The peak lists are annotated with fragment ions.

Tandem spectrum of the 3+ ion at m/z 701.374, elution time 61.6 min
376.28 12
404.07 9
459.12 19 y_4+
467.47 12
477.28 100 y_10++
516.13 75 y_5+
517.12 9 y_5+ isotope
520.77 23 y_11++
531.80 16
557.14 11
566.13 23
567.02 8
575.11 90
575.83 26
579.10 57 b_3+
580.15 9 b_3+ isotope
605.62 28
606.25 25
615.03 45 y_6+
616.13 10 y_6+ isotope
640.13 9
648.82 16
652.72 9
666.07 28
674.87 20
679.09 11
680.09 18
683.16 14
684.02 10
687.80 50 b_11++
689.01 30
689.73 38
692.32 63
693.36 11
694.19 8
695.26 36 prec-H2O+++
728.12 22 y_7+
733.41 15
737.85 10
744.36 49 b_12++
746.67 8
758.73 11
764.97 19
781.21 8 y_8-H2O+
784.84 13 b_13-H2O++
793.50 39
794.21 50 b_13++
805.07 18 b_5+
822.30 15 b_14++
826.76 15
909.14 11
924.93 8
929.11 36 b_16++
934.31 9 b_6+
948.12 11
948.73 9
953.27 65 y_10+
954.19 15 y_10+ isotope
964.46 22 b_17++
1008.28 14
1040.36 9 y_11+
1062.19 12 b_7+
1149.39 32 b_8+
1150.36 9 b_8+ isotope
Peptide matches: {"[TMT6plex]-YSVPEEQSPGALVGNVAR": "high"}
Modifications: a TMT 6/10/11-plex tag on the N-terminus
Theoretical neutral mass: 2101.1007 Da
Bond coverage: 11 of 17
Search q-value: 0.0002
Protein match: Protocadherin alpha C2 (Pcdhac2, Q91Y09)
Location: 45-62
Protein's organism: Mus musculus
Residues whose order the peaks leave open: Y1-V3, P4-E5, P9-A11, N15-V16

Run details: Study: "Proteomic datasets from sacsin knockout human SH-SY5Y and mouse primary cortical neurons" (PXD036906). Organism of origin: Mus musculus. Proteolysis: trypsin. Fragmentation technique: CID. MS2 resolution: low (0.5 m/z tolerance).